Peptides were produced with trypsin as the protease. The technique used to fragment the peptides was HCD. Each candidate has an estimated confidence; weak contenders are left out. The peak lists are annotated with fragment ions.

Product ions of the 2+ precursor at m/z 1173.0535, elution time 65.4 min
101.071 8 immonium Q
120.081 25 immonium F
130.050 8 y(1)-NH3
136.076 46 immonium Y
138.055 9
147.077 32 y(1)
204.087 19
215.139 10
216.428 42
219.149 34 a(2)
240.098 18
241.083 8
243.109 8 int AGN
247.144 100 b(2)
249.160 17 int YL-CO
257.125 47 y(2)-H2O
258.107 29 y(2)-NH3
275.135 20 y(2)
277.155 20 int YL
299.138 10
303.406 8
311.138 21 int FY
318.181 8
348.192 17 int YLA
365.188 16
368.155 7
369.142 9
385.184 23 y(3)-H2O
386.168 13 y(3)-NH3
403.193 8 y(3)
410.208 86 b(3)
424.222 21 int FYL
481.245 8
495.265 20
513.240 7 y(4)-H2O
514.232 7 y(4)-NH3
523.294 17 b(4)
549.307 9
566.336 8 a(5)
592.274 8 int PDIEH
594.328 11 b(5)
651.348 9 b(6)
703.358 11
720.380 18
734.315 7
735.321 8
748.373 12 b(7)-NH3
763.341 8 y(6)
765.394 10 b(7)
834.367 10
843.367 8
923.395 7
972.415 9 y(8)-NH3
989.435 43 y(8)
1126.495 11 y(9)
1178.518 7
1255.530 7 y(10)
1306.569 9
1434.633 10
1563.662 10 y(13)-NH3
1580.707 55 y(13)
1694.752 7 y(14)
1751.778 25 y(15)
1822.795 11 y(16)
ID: VFYLAGNPDIEHPETMQQQQ, near certain
Elemental formula: C103H153N27O34S | Cleavages seen: 13 of 19 | Peptide ends: one end was not made by the enzyme | Order not shown by the fragments: V1-F2, P8-I10, P13-E14, T15-Q17